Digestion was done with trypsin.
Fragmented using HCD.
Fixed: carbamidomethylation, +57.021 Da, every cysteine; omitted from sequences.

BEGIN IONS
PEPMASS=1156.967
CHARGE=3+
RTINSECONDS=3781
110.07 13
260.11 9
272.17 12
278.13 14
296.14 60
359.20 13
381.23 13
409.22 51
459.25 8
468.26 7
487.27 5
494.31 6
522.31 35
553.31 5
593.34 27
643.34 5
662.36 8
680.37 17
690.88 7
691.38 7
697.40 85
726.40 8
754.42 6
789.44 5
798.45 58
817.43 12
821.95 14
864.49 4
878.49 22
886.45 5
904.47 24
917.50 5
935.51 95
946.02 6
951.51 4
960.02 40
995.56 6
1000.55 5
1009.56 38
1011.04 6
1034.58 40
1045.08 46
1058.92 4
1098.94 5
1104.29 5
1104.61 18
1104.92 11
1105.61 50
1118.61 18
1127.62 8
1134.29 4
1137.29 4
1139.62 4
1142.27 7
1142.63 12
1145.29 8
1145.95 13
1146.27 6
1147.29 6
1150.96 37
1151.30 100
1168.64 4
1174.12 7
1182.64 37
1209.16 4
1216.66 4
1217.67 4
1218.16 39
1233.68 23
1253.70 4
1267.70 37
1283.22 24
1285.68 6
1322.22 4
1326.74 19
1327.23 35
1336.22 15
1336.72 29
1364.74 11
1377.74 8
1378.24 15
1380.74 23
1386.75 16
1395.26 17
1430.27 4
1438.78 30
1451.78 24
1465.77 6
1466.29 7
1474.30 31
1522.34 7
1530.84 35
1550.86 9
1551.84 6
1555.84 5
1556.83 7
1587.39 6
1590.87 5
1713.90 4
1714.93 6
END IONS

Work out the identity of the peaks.
y2 +PR = 272.17; y3 +S = 359.20; y4 +Q = 487.27; y6 +PL = 697.40; y7 +T = 798.45; y8 +H = 935.51; y8 2+ = 468.26; y9 +V = 1034.58; y10 +A = 1105.61; y10 2+ = 553.31; y11 +Q = 1233.68; y12 +F = 1380.74; y12 2+ = 690.88; y13 +A = 1451.78; y13 2+ = 726.40; y14 +V = 1550.86; y22 2+ = 1283.22; y23 2+ +S = 1326.74; y24 2+ +H = 1395.26; y25 2+ +S = 1438.78; y26 2+ +A = 1474.30; y27 2+ +L = 1530.84; y28 2+ +I = 1587.39; b3 +ASH = 296.14; b4 +I = 409.22; b5 +L = 522.31; b6 +A = 593.34; b7 +S = 680.37; b8 +H = 817.43; b9 +S = 904.47; b12 +PQR = 1285.68; b12 2+ = 643.34; b15 2+ +PLF = 821.95; b16 2+ +L = 878.49; b17 2+ +Y = 960.02; b18 2+ +V = 1009.56; b19 2+ +A = 1045.08; b20 2+ +F = 1118.61; b21 2+ +Q = 1182.64; b22 2+ +A = 1218.16; b23 2+ +V = 1267.70; b24 2+ +H = 1336.22; b25 2+ +T = 1386.75; b28 2+ +PLQ = 1555.84; y8-H2O = 917.50; y8-H2O 2+ = 459.25; y11-NH3 = 1216.66; y25-NH3 2+ = 1430.27; b3-H2O = 278.13; b7-H2O = 662.36; b9-H2O = 886.45; b17-NH3 2+ = 951.51; b18-H2O 2+ = 1000.55; b21-NH3 2+ = 1174.12; b22-H2O 2+ = 1209.16; b25-H2O 2+ = 1377.74; b25-NH3 2+ = 1378.24; a4 = 381.23; a5 = 494.31; a8 = 789.44; p-H2O 3+ = 1150.96; p-NH3 3+ = 1151.30; H immonium = 110.07; y12 2+ isotope = 691.38; y11-NH3 isotope = 1217.67; y23 2+ isotope = 1327.23; b24 2+ isotope = 1336.72

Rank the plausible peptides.
ASHILASHSPQRPLFLYVAFQAVHTPLQSPR
Probability correct: 99%
Could also be: nothing close